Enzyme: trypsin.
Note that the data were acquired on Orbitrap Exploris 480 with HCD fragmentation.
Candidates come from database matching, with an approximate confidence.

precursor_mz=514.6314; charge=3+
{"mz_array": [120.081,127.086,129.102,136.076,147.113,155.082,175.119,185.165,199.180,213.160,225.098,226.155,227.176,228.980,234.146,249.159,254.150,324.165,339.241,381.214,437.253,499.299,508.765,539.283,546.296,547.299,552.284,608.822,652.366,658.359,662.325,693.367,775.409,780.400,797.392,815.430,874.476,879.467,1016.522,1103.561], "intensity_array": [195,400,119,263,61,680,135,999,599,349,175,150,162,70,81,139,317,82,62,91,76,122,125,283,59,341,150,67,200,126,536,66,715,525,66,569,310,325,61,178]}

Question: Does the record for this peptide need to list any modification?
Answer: No modification to report.

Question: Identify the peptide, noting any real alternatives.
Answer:
1) LIVLSHVSFNTGVR (99%)

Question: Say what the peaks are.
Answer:
immonium F: 120.081
y1+: 175.119
a2+: 199.180
b2+: 227.176
internal SHV: 324.165
internal VLSH: 437.253
y9++: 508.765
y5+: 546.296
b10-NH3++: 547.299
y10++: 552.284
y11++: 608.822
y12++: 658.359
y6+: 693.367
y7+: 780.400
y8+: 879.467
y9+: 1016.522
y10+: 1103.561

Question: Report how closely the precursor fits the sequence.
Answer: Calculated m/z: 514.6315; error: -0.1 ppm.

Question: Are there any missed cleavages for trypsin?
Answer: No site was missed.